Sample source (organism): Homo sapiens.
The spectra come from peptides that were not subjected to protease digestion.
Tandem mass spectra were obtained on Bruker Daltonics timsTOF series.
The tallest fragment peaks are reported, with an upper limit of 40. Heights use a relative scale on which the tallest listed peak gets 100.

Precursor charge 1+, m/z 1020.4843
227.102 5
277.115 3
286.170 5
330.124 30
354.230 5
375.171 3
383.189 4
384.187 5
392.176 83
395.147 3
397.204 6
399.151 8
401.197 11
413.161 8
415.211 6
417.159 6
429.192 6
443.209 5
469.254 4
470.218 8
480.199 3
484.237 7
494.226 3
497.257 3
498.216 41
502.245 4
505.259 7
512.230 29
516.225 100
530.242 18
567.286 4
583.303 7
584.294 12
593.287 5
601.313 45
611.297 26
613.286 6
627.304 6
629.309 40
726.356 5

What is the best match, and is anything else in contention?
SVVDDIPEF (prob. 0.99)

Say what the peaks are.
- y3, 392.176
- y4, 505.259
- b3, 286.170
- b4, 401.197
- b5, 516.225
- b6, 629.309
- b7, 726.356
- y2-H2O, 277.115
- b4-H2O, 383.189
- b5-H2O, 498.216
- b6-H2O, 611.297
- a6, 601.313
- PE internal, 227.102
- VDD internal, 330.124
- VVDD internal, 429.192
- VDDI internal, 443.209

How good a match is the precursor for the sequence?
We calculate m/z 1020.4884, so the error is -4.0 ppm.